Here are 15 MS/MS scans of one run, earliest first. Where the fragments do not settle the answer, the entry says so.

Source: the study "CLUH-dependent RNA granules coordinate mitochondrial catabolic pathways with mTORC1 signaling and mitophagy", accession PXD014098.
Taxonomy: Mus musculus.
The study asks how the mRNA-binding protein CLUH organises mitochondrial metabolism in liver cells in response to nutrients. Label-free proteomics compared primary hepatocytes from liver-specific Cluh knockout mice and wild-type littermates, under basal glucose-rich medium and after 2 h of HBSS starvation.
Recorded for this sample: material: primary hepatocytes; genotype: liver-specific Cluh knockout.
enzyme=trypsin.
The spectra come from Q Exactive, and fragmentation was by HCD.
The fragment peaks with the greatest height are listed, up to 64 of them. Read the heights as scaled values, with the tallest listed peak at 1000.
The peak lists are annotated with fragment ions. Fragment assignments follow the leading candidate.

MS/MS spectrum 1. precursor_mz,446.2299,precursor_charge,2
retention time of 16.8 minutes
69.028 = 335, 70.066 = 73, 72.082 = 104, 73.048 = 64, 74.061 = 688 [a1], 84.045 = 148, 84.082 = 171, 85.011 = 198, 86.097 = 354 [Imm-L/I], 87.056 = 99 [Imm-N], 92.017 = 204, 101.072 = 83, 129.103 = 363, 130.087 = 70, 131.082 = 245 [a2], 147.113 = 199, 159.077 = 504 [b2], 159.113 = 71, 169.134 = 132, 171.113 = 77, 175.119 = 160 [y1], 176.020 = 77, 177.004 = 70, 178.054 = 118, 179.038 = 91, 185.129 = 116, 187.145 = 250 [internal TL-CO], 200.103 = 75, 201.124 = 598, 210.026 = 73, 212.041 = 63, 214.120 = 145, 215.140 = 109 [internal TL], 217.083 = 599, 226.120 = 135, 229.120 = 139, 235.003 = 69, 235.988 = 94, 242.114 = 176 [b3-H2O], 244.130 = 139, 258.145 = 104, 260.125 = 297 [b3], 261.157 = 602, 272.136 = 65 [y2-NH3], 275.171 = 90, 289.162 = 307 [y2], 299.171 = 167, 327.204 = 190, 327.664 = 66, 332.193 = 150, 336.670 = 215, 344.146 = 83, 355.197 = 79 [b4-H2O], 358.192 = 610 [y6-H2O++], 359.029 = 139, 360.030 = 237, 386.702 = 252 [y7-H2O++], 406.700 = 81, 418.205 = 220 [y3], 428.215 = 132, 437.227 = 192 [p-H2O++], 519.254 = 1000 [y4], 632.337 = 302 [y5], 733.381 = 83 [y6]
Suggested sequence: TGTLTQ[Deamidated]NR
Assignment confidence: 98%
Molecular formula: C35H62N12O15
Intensity explained: 46%

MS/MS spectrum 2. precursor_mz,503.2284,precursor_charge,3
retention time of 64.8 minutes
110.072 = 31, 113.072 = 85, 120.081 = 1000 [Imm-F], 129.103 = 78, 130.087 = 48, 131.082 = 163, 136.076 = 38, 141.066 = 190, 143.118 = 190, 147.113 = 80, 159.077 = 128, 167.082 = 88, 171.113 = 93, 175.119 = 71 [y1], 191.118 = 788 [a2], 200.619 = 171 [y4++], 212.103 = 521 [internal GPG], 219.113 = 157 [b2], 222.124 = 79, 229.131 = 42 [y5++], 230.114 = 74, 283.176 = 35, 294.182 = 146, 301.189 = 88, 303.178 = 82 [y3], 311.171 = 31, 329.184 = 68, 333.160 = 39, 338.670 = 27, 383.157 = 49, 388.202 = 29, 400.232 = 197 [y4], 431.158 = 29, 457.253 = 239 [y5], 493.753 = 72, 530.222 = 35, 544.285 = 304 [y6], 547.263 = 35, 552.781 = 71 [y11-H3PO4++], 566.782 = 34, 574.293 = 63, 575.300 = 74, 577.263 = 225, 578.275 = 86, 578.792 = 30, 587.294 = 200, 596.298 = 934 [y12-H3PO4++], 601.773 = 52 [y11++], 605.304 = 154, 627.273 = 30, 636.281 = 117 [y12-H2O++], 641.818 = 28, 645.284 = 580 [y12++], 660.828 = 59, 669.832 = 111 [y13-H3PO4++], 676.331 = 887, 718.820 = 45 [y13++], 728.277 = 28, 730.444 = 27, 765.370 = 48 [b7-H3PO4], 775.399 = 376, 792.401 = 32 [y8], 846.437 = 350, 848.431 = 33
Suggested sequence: AFSSRS[Phospho]FTSGPGAR
Assignment confidence: 60%
Other possibilities: AFSS[Phospho]RSFTSGPGAR - 30%; AFSSRSFT[Phospho]SGPGAR - 5%
The fragments leave the site open.
From protein: Keratin, type II cytoskeletal 8 (Krt8, P11679)

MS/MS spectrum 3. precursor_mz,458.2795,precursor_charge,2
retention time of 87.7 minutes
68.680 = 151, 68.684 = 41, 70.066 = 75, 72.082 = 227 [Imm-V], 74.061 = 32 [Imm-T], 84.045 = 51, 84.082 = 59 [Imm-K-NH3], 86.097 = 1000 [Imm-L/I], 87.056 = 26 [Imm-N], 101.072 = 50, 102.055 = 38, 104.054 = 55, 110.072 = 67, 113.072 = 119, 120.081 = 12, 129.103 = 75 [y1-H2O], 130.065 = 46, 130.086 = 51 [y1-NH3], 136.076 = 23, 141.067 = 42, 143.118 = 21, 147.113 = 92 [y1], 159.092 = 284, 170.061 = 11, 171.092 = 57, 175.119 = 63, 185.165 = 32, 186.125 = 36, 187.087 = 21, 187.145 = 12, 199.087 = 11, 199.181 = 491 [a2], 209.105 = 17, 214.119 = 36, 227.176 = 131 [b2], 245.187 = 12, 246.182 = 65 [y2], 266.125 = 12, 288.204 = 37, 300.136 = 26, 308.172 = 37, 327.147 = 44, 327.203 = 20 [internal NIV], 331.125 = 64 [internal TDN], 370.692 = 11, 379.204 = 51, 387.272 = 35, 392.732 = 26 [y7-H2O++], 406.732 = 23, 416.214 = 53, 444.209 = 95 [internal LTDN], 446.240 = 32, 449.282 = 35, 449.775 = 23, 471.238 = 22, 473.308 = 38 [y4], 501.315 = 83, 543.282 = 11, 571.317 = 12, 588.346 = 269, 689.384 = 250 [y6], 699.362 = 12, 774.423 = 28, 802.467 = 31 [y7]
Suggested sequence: LLTDNIVK
Assignment confidence: 98%
Molecular formula: C41H74N10O13
Intensity explained: 55%
From protein: Pentatricopeptide repeat-containing protein 2, mitochondrial (Ptcd2, Q8R3K3)
Specificity: one end was not made by the enzyme

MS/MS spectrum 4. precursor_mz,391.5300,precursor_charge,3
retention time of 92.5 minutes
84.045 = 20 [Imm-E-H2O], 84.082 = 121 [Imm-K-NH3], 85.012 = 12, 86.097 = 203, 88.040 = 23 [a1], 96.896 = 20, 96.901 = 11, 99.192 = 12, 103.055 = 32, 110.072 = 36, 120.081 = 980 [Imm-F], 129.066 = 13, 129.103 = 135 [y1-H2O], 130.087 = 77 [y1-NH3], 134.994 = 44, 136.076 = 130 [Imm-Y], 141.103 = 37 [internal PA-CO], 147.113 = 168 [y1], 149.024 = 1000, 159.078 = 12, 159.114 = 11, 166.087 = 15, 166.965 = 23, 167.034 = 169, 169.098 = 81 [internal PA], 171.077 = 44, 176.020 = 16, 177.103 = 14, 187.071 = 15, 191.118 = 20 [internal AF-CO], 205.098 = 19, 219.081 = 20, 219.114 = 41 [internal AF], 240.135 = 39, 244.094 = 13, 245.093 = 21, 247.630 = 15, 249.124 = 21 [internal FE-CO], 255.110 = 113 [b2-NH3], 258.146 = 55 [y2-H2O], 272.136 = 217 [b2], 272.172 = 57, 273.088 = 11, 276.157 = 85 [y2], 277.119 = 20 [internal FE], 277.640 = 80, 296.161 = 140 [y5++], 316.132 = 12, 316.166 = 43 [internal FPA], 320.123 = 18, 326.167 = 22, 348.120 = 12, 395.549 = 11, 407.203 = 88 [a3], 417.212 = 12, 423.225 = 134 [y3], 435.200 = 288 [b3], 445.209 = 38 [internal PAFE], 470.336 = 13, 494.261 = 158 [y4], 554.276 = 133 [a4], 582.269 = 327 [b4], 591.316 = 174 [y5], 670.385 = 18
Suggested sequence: N[Deamidated]RYFPAFEK
Assignment confidence: 95%
Molecular formula: C56H77N13O15
Intensity explained: 65%
From protein: Glutathione S-transferase A3 (Gsta3, P30115)

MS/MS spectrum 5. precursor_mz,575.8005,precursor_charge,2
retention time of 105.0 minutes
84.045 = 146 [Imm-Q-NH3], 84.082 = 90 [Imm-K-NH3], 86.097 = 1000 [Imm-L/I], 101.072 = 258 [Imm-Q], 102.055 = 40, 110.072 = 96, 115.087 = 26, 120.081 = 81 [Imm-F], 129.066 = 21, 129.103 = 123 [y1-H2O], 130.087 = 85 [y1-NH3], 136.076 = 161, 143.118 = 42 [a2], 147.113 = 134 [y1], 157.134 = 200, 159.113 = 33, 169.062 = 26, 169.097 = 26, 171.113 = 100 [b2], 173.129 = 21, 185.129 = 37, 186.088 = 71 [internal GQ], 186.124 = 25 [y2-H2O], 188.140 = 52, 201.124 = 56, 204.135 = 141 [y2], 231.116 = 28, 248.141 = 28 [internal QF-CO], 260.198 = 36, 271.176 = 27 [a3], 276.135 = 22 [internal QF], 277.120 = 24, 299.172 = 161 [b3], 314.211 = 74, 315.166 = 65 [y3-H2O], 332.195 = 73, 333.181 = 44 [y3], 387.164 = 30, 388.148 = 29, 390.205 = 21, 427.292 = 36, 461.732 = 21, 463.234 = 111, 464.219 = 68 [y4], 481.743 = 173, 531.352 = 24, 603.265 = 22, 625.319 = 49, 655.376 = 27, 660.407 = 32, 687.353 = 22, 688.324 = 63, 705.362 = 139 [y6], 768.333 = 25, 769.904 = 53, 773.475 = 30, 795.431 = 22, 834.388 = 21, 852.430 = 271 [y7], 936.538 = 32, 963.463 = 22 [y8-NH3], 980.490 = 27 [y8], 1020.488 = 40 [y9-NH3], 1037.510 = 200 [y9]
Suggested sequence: IGQFQLMQ[Deamidated]GK
Assignment confidence: 60%
Other possibilities: IGQFQ[Deamidated]LMQGK - 35%
The fragments leave the site open.
From protein: Isovaleryl-CoA dehydrogenase, mitochondrial (Ivd, Q9JHI5)

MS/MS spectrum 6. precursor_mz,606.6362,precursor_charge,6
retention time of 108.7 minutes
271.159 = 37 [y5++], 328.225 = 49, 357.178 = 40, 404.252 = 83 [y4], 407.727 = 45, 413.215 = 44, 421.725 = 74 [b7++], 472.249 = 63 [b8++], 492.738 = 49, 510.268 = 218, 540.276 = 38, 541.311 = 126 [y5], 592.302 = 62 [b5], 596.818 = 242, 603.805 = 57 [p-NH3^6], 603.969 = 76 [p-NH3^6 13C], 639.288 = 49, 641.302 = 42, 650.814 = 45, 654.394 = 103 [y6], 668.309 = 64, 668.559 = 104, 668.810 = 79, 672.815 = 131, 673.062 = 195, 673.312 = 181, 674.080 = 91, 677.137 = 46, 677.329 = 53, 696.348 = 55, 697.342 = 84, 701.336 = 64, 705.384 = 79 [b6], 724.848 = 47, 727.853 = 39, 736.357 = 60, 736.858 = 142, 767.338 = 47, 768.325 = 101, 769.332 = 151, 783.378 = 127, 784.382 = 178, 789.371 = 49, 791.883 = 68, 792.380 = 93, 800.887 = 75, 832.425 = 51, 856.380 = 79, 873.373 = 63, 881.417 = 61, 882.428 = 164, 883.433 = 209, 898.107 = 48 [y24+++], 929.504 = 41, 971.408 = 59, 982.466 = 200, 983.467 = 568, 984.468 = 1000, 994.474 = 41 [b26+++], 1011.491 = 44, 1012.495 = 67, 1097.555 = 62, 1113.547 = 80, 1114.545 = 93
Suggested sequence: HVHAFIHTPTGTHFC[Carbamidomethyl]EVEQMRN[Deamidated]GPPVIHSGIK
Assignment confidence: 75%
Other possibilities: HVHAFIHTPTGTHFC[Carbamidomethyl]EVEQ[Deamidated]MRNGPPVIHSGIK - 10%
The fragments leave the site open.
From protein: Uricase (Uox, P25688)

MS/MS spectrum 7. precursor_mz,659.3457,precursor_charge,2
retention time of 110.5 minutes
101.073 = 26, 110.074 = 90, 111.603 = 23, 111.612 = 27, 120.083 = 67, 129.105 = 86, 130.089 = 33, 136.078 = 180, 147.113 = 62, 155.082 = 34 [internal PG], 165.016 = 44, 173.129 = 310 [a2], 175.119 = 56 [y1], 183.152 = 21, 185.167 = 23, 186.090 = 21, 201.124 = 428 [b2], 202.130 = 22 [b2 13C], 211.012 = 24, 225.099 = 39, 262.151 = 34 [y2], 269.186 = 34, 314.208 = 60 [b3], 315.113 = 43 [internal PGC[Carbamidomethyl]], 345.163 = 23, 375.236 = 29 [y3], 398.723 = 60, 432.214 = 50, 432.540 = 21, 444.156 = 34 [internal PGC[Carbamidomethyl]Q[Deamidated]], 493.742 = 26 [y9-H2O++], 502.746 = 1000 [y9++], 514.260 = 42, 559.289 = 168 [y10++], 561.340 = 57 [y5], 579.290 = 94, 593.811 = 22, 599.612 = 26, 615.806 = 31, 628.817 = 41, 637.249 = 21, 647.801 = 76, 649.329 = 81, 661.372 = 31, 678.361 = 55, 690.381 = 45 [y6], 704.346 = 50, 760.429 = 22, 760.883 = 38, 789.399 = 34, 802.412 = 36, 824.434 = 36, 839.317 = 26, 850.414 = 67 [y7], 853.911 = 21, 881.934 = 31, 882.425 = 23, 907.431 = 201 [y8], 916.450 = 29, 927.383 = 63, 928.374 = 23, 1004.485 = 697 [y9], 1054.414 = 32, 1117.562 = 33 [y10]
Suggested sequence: SLLPGC[Carbamidomethyl]Q[Deamidated]SVISR
Assignment confidence: 99%
Molecular formula: C55H96N16O19S
Intensity explained: 63%
From protein: Persulfide dioxygenase ETHE1, mitochondrial (Ethe1, Q9DCM0)

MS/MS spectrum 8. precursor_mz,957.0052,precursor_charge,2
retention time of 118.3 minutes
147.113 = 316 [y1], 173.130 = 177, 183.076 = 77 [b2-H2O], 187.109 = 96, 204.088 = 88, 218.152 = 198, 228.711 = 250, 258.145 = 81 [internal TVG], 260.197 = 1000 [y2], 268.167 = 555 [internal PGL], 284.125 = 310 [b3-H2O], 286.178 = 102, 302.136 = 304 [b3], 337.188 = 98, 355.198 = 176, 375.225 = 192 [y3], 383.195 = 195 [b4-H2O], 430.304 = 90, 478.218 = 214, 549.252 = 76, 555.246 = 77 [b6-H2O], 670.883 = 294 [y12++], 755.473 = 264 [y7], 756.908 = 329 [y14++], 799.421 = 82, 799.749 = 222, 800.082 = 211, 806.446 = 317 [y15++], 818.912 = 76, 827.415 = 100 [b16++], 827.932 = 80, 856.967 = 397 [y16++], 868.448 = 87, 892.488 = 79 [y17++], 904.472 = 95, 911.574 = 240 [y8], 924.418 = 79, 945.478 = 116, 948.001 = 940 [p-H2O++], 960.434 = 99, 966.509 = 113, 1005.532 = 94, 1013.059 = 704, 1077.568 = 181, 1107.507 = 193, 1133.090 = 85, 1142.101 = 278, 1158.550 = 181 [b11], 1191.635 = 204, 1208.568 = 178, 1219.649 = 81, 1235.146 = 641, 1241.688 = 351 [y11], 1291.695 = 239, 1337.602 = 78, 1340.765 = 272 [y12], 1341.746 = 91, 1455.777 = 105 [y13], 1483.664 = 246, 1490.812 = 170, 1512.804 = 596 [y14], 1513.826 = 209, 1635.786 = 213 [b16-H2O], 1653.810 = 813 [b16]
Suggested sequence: Q[Deamidated]ATVGDVNTDRPGLLDLK
Assignment confidence: 99%
Molecular formula: C81H137N23O30
Intensity explained: 57%
From protein: Acyl-CoA-binding protein (Dbi, P31786)

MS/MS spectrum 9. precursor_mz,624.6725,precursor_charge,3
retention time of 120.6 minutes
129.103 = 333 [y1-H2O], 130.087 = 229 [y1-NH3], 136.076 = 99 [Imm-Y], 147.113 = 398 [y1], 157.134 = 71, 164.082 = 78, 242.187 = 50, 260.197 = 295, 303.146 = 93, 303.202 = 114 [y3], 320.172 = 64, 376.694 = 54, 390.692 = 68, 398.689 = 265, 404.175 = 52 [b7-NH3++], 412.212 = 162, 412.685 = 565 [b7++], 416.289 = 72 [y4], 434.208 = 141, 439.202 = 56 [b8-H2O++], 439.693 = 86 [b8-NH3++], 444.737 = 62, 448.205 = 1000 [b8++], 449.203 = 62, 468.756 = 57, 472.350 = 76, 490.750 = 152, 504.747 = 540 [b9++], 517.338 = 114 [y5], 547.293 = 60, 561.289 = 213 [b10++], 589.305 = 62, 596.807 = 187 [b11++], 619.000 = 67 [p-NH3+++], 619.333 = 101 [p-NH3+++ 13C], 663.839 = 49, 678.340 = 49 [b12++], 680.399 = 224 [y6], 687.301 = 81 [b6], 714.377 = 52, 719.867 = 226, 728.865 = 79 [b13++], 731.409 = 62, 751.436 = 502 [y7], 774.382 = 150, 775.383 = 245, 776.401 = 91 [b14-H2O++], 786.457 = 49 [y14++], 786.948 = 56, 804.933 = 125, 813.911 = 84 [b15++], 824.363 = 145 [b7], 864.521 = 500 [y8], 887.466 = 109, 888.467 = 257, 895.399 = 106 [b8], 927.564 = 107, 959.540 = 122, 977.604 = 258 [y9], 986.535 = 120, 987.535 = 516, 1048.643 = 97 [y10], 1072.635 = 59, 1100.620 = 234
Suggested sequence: N[Deamidated]GQTREHALLAYTLGVK
Assignment confidence: 85%
Other possibilities: NGQ[Deamidated]TREHALLAYTLGVK - 15%
The fragments leave the site open.
Molecular formula: C82H134N24O26
Intensity explained: 60%

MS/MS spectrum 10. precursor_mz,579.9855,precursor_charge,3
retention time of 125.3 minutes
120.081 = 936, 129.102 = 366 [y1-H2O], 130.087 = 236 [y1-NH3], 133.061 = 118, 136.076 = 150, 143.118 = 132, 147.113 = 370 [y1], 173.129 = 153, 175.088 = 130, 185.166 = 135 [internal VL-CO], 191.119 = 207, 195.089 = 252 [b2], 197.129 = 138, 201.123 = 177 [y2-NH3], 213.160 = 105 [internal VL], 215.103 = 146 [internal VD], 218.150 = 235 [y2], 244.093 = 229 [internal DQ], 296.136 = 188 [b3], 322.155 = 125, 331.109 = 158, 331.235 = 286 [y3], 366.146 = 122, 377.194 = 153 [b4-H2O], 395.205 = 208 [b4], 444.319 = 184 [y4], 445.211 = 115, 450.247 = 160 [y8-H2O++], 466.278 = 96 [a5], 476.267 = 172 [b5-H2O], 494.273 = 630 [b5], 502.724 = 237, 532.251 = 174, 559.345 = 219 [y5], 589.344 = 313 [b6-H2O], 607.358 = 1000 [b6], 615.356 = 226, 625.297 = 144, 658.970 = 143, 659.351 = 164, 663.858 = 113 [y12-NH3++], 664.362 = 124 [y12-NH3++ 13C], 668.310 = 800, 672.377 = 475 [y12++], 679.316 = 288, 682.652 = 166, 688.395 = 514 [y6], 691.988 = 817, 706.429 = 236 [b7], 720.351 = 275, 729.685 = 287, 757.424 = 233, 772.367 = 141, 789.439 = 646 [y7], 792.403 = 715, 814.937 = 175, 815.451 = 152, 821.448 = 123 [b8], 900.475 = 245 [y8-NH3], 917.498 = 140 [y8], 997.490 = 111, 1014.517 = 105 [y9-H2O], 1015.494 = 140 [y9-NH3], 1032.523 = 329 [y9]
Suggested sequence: GHTVVLVDQTEDILAK
Assignment confidence: 99%
Molecular formula: C76H128N20O26
Intensity explained: 54%
From protein: Hydroxyacyl-coenzyme A dehydrogenase, mitochondrial (Hadh, Q61425)
Specificity: one end was not made by the enzyme

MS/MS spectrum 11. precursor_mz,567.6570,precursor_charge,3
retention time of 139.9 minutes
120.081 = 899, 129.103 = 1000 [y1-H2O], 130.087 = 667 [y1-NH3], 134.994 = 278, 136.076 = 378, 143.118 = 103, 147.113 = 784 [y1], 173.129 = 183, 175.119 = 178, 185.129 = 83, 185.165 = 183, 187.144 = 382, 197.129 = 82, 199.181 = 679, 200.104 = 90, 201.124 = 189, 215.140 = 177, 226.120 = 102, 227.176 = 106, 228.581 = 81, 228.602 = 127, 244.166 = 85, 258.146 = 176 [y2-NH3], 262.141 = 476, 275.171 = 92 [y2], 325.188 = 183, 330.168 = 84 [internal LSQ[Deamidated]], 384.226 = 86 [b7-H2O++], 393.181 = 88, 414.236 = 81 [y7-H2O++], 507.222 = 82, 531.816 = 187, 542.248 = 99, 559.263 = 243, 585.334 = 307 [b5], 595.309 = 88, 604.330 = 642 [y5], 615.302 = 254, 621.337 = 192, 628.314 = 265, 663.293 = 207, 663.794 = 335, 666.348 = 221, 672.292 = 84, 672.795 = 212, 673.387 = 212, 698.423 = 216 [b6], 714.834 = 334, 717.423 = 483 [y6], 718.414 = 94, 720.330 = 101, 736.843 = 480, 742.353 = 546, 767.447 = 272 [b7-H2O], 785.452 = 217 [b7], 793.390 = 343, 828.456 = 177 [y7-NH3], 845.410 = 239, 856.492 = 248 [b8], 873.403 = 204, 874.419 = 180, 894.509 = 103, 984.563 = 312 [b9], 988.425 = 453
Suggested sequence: IRIDSLSAQLSQ[Deamidated]LQK
Assignment confidence: 80%
Other possibilities: IRIDSLSAQLSQLQ[Deamidated]K - 10%
The fragments leave the site open.
From protein: Prelamin-A/C (Lmna, P48678)

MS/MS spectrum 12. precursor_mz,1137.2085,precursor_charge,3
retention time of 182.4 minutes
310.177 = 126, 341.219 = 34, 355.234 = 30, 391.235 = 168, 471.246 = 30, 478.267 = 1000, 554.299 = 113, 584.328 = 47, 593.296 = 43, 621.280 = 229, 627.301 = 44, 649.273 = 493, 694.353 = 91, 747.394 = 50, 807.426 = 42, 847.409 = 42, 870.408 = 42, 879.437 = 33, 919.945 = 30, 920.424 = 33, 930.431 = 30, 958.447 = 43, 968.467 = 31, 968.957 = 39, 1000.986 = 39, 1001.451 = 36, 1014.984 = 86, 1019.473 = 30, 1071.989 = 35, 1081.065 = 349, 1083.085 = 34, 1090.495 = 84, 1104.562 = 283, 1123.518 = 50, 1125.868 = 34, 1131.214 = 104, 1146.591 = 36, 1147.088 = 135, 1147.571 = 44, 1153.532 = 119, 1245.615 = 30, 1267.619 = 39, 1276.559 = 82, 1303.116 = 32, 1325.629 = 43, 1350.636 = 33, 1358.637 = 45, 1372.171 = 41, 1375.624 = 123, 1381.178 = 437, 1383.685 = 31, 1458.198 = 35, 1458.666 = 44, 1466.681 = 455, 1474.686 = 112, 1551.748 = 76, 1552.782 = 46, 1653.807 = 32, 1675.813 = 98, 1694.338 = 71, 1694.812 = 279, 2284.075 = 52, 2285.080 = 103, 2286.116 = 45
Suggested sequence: not identified

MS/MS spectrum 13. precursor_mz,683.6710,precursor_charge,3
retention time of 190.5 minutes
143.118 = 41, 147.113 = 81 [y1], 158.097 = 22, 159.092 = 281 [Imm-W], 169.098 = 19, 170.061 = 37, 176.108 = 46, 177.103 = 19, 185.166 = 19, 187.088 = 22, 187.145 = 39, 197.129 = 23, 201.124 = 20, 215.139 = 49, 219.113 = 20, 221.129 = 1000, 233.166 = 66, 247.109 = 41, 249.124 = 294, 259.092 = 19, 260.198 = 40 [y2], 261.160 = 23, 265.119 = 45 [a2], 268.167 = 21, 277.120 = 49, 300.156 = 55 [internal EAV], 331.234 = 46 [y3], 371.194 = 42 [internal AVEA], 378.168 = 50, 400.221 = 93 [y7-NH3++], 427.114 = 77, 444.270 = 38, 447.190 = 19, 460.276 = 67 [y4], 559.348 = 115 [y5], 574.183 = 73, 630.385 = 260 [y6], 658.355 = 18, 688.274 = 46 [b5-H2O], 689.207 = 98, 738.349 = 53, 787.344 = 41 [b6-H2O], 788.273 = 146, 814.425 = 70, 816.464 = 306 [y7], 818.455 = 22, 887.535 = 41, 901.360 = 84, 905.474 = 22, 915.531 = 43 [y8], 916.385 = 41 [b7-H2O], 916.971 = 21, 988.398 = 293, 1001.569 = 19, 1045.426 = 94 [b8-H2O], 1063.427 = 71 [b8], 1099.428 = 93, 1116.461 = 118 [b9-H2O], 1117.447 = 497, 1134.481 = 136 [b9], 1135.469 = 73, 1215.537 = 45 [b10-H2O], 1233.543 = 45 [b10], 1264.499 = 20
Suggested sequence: EYFEHVEEAVWAVEALK
Assignment confidence: 99%
Molecular formula: C96H137N21O29
Intensity explained: 36%
From protein: Betaine--homocysteine S-methyltransferase 1 (Bhmt, O35490)
Specificity: one end was not made by the enzyme

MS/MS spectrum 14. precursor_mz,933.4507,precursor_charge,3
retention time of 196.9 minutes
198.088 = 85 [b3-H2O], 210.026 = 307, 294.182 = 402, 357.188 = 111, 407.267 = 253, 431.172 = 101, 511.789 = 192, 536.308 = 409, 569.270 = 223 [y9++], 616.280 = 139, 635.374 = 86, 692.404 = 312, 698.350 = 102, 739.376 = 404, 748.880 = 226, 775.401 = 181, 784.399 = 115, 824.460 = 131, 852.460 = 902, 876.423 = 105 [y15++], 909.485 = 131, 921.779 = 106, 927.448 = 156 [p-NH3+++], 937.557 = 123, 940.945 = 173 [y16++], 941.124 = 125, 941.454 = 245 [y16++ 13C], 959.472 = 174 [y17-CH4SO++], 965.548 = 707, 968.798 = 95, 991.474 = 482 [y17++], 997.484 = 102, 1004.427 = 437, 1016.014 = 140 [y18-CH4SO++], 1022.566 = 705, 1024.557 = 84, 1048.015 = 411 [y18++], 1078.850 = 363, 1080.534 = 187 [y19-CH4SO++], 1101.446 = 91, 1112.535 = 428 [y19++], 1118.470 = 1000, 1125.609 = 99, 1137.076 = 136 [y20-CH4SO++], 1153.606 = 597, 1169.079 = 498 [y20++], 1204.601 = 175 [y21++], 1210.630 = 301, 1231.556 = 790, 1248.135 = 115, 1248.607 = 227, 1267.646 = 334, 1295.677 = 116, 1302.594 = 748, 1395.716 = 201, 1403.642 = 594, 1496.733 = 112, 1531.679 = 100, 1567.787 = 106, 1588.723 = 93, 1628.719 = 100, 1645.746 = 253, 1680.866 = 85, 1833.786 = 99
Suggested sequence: GSASSALELTEEELATAEAVRSSWM[Oxidation]R as its M+1 isotope
Assignment confidence: 65%
Other possibilities: GSASSALELTEEELATAEAVRSSW[Oxidation]MR as its M+1 isotope - 25%
The fragments leave the site open.
From protein: Cytosolic 10-formyltetrahydrofolate dehydrogenase (Aldh1l1, Q8R0Y6)

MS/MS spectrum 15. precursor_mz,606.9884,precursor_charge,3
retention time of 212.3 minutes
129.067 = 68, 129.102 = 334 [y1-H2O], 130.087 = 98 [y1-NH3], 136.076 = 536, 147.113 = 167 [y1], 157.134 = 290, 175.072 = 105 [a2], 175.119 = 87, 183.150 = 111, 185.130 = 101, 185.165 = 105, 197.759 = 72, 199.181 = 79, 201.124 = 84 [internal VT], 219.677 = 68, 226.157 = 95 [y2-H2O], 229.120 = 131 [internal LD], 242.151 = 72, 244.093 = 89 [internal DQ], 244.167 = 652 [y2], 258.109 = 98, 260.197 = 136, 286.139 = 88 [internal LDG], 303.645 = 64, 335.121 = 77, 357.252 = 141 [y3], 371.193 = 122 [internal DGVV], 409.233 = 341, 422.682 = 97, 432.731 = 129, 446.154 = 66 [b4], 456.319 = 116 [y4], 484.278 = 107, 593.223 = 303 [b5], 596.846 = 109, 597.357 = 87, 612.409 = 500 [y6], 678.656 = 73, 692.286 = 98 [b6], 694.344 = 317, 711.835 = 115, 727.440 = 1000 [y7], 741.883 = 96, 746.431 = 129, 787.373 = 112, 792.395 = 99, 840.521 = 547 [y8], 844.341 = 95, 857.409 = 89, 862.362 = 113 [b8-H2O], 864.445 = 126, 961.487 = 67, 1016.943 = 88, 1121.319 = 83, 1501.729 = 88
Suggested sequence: N[Deamidated]SDQFVTSVLDGVVLPK
Assignment confidence: 60%
Other possibilities: NSDQ[Deamidated]FVTSVLDGVVLPK - 35%
The fragments leave the site open.
From protein: Carboxylesterase 1F (Ces1f, Q91WU0)